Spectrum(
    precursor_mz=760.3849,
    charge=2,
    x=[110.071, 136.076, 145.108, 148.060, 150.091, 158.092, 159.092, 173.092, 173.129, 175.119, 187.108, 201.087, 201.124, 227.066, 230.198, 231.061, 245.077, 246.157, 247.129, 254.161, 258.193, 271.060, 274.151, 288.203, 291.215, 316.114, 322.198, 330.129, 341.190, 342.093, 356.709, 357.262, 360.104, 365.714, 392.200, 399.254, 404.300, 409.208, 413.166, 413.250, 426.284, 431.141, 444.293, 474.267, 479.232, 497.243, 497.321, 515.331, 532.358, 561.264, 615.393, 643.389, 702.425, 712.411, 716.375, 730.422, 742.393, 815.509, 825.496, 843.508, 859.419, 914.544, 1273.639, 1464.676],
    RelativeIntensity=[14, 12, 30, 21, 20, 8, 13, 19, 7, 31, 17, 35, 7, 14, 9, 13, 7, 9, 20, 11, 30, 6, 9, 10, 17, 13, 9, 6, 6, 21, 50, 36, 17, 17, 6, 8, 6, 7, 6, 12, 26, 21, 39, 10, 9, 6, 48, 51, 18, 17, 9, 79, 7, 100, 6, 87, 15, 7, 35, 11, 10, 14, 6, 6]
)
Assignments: 145.11: intact tag, 148.06: y1, 173.09: int AE-CO, 173.13: int SL-CO, 187.11: int VS, 201.09: int AE, 201.12: int SL, 227.07: int ED-H2O, 230.20: a1, 231.06: int DD, 245.08: int ED, 247.13: y2, 258.19: b1, 316.11: int AED, 330.13: int DDV, 342.09: int EDD-H2O, 357.26: b2, 360.10: int EDD, 426.28: b3-H2O, 431.14: int AEDD, 444.29: b3, 497.32: b4-H2O, 515.33: b4, 615.39: a5, 643.39: b5, 702.43: a6, 712.41: b6-H2O, 730.42: b6, 815.51: a7, 825.50: b7-H2O, 843.51: b7, 914.54: b8, 1273.64: b11
Rank 1: [iTRAQ4plex]-IVSAQSLAEDDVE
Estimated probability: 99%
Mods: an iTRAQ 4-plex tag on the N-terminus
Chemical formula: C61[13C]3H106N15[15N]O26
Monoisotopic mass: 1518.7535 Da
Share of listed intensity explained: 69%
Bonds covered: 10 of 12
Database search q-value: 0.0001
Organism: Mus musculus
Neutral mass: 1518.755 Da

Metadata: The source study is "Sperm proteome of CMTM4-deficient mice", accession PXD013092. This one is from Mus musculus. Sample conditions: material: sperm; itraq mix: Cmtm4 knockout and wild type. Digested with trypsin. What were the spectra measured on? Q Exactive.